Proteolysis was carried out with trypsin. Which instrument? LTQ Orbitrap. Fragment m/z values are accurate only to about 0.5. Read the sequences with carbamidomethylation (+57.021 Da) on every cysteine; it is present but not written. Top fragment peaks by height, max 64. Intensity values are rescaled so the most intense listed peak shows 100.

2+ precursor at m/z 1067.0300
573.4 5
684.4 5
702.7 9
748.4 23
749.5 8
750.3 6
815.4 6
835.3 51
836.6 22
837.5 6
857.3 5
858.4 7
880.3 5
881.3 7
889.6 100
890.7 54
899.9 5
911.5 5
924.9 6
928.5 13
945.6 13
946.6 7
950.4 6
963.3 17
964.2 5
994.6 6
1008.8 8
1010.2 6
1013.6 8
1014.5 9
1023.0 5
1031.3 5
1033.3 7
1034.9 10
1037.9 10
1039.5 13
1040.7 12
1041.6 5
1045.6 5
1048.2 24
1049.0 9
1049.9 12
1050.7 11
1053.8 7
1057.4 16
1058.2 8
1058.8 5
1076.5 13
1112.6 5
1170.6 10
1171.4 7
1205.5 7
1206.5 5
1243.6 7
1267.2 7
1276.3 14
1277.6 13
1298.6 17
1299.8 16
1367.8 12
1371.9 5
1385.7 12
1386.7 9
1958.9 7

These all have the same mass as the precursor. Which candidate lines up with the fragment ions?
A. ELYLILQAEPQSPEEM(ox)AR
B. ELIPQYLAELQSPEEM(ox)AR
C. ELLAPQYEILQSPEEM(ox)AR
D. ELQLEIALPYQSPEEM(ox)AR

Answer: B, ELIPQYLAELQSPEEM(ox)AR. Matched ions (b and y): 8 for A, 15 for B, 12 for C and 8 for D.

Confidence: secure
Peak identities: 889.6 = y15++, 835.3 = y7, 748.4 = y6, 963.3 = y8, 1298.6 = b11, 1299.8 = b11 M+1, 1076.5 = y9, 1039.5 = b9-H2O, 928.5 = b8, 1367.8 = b12-H2O, 1385.7 = b12, 1170.6 = b10, 1386.7 = b12 M+1, 749.5 = y6 M+1, 1958.9 = b17, 1205.5 = y10, 1206.5 = y10 M+1, 857.3 = b7, 911.5 = b8-NH3, 964.2 = y8 M+1